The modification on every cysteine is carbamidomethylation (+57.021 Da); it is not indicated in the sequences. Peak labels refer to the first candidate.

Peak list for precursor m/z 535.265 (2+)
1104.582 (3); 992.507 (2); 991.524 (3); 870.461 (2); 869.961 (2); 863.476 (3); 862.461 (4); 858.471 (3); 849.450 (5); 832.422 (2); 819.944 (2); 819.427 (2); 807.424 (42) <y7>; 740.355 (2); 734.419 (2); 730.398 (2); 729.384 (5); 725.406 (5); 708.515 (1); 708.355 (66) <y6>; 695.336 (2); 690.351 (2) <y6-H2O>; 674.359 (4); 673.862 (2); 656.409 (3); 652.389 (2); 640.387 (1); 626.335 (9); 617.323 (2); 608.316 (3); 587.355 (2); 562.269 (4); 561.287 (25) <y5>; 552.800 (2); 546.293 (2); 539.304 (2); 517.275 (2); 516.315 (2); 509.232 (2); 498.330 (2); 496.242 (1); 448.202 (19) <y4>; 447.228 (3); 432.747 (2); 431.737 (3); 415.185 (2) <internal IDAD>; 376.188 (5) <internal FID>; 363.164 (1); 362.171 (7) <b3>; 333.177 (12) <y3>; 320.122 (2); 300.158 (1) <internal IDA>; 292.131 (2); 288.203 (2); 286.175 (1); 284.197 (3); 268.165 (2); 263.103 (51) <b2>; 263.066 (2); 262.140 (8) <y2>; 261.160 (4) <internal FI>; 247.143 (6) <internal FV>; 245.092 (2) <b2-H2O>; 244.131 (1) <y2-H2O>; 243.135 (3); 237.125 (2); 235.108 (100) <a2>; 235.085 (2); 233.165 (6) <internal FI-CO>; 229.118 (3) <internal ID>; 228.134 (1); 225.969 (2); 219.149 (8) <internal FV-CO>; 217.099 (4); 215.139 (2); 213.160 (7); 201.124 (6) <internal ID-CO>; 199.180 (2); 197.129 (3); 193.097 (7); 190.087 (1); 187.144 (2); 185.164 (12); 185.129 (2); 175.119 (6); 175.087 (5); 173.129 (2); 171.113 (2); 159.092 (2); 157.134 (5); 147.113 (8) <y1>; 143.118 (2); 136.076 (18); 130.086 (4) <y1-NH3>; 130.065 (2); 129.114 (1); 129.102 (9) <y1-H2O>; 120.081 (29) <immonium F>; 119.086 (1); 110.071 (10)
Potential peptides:
1. DFVFIDADK (confident, 99%)
Mods: none; Monoisotopic mass: 1068.5128 Da; Share of listed intensity explained: 65%; Precursor neutral mass: 1068.515 Da; Specificity: one end was not made by the enzyme

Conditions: Sampled organism(s): Scophthalmus maximus. Enzymatic digestion was performed using trypsin. Spectra were recorded on Q Exactive HF using HCD fragmentation.